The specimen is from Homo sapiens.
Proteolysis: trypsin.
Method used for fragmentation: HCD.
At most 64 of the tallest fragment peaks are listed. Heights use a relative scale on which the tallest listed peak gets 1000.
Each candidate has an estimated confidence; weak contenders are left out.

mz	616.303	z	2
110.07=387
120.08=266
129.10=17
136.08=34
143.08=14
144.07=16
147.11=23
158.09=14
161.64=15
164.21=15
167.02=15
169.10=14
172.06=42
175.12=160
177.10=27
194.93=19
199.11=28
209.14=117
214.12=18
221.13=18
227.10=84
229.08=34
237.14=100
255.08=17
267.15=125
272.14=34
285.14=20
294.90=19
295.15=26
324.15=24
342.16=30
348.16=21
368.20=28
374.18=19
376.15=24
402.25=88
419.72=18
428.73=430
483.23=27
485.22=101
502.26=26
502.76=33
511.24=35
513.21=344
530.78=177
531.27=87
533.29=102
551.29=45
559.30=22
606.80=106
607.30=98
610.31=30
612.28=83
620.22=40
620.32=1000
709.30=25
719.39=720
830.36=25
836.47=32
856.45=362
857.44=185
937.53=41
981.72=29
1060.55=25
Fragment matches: 175.12 y1, 402.25 y3, 533.29 y4, 620.32 y5, 719.39 y6, 856.45 y7, 428.73 y7^2, 502.26 y8^2, 1060.55 y9, 530.78 y9^2, 172.06 b1, 229.08 b2, 376.15 b3, 513.21 b4, 612.28 b5, 830.36 b7, 158.09 y1-NH3, 272.14 y2-NH3, 419.72 y7-H2O^2, 144.07 a1, 348.16 a3, 485.22 a4, 607.30 parent-H2O^2, 209.14 internal HV-CO, 237.14 internal HV, 285.14 internal FH, 342.16 internal GFH, 110.07 immonium H, 120.08 immonium F
Interpretation: (+42.01)-EGFHVSMLNR
Estimated confidence: secure, 99%
Competing matches: none
Molecular formula: C53H82N16O16S; Calculated monoisotopic mass: 1230.5815 Da; Share of listed intensity explained: 78%; Backbone bonds with an ion: 8 of 9; Protein: Voltage-dependent calcium channel gamma-4 subunit (CACNG4, Q9UBN1); Position in protein: 313-322; Residues the ladder does not order: L8-N9